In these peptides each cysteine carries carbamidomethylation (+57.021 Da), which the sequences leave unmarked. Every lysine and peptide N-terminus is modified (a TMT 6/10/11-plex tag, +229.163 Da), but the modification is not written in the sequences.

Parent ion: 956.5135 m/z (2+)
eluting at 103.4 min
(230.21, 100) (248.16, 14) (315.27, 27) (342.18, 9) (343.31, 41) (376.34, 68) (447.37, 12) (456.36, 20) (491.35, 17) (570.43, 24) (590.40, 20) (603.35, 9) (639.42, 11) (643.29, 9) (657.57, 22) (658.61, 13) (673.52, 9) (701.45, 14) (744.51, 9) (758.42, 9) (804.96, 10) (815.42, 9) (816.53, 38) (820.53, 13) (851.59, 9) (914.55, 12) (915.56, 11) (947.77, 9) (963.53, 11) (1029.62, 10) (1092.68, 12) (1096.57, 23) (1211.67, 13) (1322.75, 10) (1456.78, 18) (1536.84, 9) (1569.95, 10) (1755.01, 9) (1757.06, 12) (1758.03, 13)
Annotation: 315.27 (a1); 343.31 (b1); 376.34 (y1); 456.36 (b2); 491.35 (y2); 570.43 (b3); 590.40 (y3); 673.52 (a4); 701.45 (b4); 816.53 (b5); 820.53 (y5); 947.77 (p-H2O++); 963.53 (b6); 1092.68 (b7); 1096.57 (y7); 1211.67 (y8); 1322.75 (b9); 1456.78 (y10); 1536.84 (b11); 1569.95 (y11)
Ranking: {"ILNMDFETEVDK": 0.99}
Modifications: only the fixed ones
Elemental formula: C79[13C]8H140N16[15N]2O27S
Precursor mass error: +3.1 ppm
Intensity explained: 56%
Bonds covered: 10 of 11
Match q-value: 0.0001
Protein's organism: Homo sapiens
Residues whose order the peaks leave open: T8-E9

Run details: Taxonomy: Homo sapiens. Peptides were produced with trypsin as the protease. Run on Orbitrap Fusion, fragmented with HCD. The fragment scans are low resolution (about ±0.5 m/z).